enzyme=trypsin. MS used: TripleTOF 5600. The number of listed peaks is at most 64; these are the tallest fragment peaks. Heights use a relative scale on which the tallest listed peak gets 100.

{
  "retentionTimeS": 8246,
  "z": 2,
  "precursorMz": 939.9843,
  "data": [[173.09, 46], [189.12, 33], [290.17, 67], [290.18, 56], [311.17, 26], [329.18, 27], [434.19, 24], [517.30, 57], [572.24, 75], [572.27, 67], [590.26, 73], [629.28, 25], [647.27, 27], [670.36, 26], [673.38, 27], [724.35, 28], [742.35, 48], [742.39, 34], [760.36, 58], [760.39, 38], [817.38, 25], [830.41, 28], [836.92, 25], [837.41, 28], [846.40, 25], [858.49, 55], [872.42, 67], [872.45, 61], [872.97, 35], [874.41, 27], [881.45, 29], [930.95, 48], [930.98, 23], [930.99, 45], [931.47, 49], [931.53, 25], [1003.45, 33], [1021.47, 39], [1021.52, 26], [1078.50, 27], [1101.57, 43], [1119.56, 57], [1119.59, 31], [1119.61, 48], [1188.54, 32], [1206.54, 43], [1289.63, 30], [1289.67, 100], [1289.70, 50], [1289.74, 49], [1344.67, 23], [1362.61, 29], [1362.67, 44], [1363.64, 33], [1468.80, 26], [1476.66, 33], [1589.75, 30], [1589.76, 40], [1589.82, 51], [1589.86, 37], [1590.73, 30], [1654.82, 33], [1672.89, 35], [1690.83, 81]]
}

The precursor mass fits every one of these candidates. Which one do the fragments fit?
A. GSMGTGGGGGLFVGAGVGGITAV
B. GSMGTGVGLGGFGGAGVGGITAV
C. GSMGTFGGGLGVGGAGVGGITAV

B.

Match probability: 0.99
Fragment annotation: y2 189.12; y3 290.17; y6 517.30; y8 673.38; y14 1119.59; y16 1289.67; b7 590.26; b8 647.27; b9 760.36; b10 817.38; b11 874.41; b12 1021.47; b13 1078.50; b15 1206.54; b17 1362.67; b20 1589.76; b21 1690.83; y14-18 1101.57; b7-18 572.24; b8-18 629.28; b9-18 742.35; b12-18 1003.45; b15-18 1188.54; p-18^2+ 930.98; p-17^2+ 931.47; internal-TA 173.09